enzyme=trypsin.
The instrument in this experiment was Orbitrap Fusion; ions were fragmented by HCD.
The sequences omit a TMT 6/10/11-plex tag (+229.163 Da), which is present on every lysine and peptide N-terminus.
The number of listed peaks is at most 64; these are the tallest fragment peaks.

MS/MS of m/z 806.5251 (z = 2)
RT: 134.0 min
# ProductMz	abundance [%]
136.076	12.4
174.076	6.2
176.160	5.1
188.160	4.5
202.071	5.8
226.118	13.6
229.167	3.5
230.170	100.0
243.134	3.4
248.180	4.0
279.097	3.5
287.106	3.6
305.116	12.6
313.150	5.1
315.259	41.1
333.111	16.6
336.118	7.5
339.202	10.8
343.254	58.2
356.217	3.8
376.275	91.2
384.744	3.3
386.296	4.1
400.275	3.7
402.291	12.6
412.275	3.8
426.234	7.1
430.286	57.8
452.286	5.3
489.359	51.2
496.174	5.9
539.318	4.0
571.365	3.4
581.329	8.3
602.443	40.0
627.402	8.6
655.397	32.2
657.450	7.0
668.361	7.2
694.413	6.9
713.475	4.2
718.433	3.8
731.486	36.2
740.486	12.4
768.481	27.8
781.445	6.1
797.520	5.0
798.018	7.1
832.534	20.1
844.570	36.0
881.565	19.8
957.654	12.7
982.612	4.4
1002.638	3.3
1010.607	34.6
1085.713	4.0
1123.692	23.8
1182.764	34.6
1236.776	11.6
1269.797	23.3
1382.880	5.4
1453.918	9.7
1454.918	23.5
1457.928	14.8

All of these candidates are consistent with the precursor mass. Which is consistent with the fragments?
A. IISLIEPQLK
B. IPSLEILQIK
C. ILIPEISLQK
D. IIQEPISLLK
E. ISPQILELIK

Answer E: ISPQILELIK. Matched b and y ions by option: 6 for A, 7 for B, 4 for C, 8 for D and 17 for E.

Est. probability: 99%
What each peak is: y1+ at 376.28, y2+ at 489.36, y3+ at 602.44, y4+ at 731.49, y5+ at 844.57, y6+ at 957.65, y7+ at 1085.71, y8+ at 1182.76, y9+ at 1269.80, b1+ at 343.25, b2+ at 430.29, b4+ at 655.40, b5+ at 768.48, b6+ at 881.57, b7+ at 1010.61, b8+ at 1123.69, b9+ at 1236.78, y4-H2O+ at 713.48, b2-H2O+ at 412.28, a1+ at 315.26, a2+ at 402.29, a4+ at 627.40, a5+ at 740.49, a7+ at 982.61, parent-H2O++ at 797.52, parent-NH3++ at 798.02, int PQ at 226.12, int LE at 243.13, int SPQ at 313.15, int PQI at 339.20, int ILE at 356.22, int SPQI at 426.23, int PQIL at 452.29, int PQILE at 581.33, int PQILEL at 694.41, intact tag at 230.17